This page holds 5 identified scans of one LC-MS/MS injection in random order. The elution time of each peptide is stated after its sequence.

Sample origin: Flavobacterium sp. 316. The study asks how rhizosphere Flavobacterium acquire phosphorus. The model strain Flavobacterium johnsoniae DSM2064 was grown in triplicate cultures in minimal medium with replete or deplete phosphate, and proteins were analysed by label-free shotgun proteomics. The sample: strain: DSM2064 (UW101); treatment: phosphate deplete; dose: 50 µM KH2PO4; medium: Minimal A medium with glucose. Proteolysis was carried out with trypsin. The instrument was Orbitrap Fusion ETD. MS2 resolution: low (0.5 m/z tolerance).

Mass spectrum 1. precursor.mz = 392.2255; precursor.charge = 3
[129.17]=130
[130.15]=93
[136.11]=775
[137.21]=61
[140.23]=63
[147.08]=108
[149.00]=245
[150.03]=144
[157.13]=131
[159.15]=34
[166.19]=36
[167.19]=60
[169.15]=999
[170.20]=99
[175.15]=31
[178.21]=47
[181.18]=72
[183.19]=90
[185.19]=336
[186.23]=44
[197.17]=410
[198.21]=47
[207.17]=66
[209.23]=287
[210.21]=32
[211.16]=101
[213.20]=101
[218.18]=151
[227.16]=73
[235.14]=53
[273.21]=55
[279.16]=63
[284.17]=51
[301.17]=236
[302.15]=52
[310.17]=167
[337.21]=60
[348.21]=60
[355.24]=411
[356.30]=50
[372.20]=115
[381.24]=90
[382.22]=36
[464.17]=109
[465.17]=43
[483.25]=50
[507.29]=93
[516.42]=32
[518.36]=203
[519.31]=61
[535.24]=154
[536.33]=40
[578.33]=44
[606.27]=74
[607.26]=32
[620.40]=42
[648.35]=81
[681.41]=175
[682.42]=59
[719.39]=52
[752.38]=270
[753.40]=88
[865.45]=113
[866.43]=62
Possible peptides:
1. LPVLAYYHAK (0.99)
Peaks accounted for: 129.17: y1-H2O; 136.11: Imm-Y; 147.08: y1; 178.21: y3++; 183.19: a2; 211.16: b2; 218.18: y2; 310.17: b3; 337.21: y3-H2O; 355.24: y3; 356.30: y3 isotope; 518.36: y4; 519.31: y4 isotope; 681.41: y5; 682.42: y5 isotope; 752.38: y6; 753.40: y6 isotope; 865.45: y7; 866.43: y7 isotope
tR = 38.4 min

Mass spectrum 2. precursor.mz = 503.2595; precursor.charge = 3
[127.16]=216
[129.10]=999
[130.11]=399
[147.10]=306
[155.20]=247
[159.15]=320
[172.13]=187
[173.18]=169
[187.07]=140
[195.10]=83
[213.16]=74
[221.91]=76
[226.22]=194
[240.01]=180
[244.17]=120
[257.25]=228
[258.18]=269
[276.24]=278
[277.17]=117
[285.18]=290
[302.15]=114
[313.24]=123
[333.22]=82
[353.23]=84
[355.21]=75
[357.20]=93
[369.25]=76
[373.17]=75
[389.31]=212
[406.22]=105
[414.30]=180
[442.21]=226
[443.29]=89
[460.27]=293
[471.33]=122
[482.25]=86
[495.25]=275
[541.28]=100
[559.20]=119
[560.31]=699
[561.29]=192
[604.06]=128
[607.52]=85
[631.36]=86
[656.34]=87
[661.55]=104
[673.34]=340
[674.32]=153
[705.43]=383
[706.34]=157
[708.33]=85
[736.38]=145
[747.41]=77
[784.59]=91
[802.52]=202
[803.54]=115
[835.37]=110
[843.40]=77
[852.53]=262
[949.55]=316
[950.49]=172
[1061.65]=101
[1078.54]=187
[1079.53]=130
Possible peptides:
1. VSDKEFEIGNIEK (0.99)
Peaks accounted for: 129.10: y1-H2O; 147.10: y1; 159.15: a2; 187.07: b2; 258.18: y2-H2O; 276.24: y2; 302.15: b3; 389.31: y3; 541.28: b5-H2O; 559.20: b5; 560.31: y5; 561.29: y5 isotope; 604.06: y10++; 656.34: y6-NH3; 661.55: y11++; 673.34: y6; 674.32: y6 isotope; 802.52: y7; 803.54: y7 isotope; 835.37: b7; 949.55: y8; 950.49: y8 isotope; 1078.54: y9; 1079.53: y9 isotope
tR = 37.9 min

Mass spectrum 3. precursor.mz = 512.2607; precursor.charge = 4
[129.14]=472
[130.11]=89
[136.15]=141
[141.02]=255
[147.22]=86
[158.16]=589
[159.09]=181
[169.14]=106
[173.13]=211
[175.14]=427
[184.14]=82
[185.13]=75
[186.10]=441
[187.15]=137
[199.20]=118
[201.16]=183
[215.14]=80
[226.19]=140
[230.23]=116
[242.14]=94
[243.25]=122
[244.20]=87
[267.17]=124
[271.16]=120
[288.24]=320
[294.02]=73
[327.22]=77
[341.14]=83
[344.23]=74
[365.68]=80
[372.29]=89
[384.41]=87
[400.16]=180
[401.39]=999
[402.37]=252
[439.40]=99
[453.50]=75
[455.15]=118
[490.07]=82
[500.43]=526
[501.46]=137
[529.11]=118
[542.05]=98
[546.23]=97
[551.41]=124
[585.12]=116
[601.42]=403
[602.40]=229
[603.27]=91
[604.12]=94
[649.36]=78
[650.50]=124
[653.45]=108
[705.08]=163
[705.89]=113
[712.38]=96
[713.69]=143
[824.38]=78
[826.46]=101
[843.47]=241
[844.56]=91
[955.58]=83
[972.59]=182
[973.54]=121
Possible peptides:
1. NADGSGTQTNKEGGQTVIIR (0.99)
Peaks accounted for: 158.16: a2; 175.14: y1; 186.10: b2; 201.16: y3++; 271.16: y2-NH3; 288.24: y2; 341.14: b4-NH3; 401.39: y3; 402.37: y3 isotope; 500.43: y4; 501.46: y4 isotope; 601.42: y5; 649.36: y12-H2O++; 826.46: y8-NH3; 843.47: y8; 844.56: y8 isotope; 955.58: y9-NH3; 972.59: y9; 973.54: y9 isotope
tR = 31.0 min

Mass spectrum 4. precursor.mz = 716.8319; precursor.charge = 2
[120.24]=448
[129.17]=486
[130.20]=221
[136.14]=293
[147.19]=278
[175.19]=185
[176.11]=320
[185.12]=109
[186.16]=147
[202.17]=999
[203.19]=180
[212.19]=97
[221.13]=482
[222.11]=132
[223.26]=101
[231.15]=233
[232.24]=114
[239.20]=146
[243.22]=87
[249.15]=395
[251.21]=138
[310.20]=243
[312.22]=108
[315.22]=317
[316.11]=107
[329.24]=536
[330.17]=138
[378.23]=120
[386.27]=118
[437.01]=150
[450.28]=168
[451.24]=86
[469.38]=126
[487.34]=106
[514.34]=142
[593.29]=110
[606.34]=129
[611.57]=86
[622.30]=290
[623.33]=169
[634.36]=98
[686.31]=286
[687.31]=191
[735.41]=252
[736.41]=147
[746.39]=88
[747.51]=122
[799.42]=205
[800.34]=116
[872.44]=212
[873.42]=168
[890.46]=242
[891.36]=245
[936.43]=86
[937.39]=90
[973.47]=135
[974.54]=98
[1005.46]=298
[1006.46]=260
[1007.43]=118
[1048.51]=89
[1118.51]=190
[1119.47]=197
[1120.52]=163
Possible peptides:
1. FTFTHLGDGM(ox)YK (0.99)
Peaks accounted for: 129.17: y1-H2O; 136.14: Imm-Y; 147.19: y1; 221.13: a2; 231.15: b2-H2O; 249.15: b2; 310.20: y2; 378.23: b3-H2O; 514.34: y4; 606.34: a5; 634.36: b5; 686.31: y6; 747.51: b6; 799.42: y7; 800.34: y7 isotope; 936.43: y8
tR = 39.0 min

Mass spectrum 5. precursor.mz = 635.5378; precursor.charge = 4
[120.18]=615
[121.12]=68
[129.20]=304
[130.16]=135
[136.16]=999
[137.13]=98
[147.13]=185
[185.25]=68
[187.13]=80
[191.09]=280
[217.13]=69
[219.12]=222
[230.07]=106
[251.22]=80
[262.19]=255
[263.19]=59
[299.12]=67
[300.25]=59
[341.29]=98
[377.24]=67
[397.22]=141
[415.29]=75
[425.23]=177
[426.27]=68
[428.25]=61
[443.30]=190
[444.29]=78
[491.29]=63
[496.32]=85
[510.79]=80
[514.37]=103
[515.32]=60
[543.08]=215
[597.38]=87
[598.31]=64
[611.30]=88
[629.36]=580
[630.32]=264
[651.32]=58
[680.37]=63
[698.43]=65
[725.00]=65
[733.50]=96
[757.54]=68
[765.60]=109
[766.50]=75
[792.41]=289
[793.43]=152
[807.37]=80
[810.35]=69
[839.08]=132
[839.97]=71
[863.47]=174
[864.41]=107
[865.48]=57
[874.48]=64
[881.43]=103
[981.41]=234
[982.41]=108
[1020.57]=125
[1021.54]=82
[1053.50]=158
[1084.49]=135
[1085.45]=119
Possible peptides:
1. KGGSIADYAFNDSDPEKM(ox)TAYDK (0.99)
Peaks accounted for: 120.18: Imm-F; 129.20: y1-H2O; 136.16: Imm-Y; 147.13: y1; 262.19: y2; 299.12: y5++; 415.29: a5; 425.23: y3; 443.30: b5; 444.29: b5 isotope; 496.32: y4 or b6-H2O; 510.79: y13+++; 514.37: b6; 597.38: y5; 611.30: b7-H2O or b12-H2O++; 629.36: b7; 630.32: b7 isotope; 765.60: y13++; 792.41: b8; 793.43: b8 isotope; 839.08: y14++; 863.47: b9; 864.41: b9 isotope; 874.48: y15++
tR = 36.6 min